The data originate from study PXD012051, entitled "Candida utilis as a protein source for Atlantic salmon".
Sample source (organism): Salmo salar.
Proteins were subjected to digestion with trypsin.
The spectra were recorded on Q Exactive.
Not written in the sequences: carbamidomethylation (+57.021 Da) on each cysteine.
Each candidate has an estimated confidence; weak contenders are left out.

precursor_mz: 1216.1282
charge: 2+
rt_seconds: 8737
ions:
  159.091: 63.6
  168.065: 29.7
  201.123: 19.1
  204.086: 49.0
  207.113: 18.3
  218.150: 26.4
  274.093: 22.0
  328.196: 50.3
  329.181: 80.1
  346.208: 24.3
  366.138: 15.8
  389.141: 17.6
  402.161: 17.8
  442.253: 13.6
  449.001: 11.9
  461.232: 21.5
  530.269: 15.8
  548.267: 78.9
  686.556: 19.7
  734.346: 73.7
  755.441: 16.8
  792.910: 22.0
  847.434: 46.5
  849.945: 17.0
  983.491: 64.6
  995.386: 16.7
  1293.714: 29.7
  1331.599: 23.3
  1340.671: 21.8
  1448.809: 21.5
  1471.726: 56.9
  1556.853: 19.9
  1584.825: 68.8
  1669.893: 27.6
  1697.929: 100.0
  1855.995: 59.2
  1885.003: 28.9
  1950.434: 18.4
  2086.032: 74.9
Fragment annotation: 218.150 -> y2 | 346.208 -> y3 | 461.232 -> y4 | 548.267 -> y5 | 734.346 -> y6 | 847.434 -> y7 | 983.491 -> b9 | 1471.726 -> b13 | 1584.825 -> b14 | 792.910 -> b14^2+ | 1697.929 -> b15 | 2086.032 -> b18 | 201.123 -> y2-17 | 328.196 -> y3-18 | 329.181 -> y3-17 | 207.113 -> a2 | 402.161 -> int. SDQA | 159.091 -> imm. W
Proposed sequence: SFSSFSALRPFLMILWSDQAK (0.90)
PTMs: none
Molecular formula: C114H171N27O30S
Calculated mass: 2430.2406 Da
Backbone bonds with an ion: 8 of 20
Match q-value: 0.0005
Protein: Plasma protease C1 inhibitor (LOC106602690, A0A1S3RGH0)
Residues: 580-600
Measured neutral mass: 2430.242 Da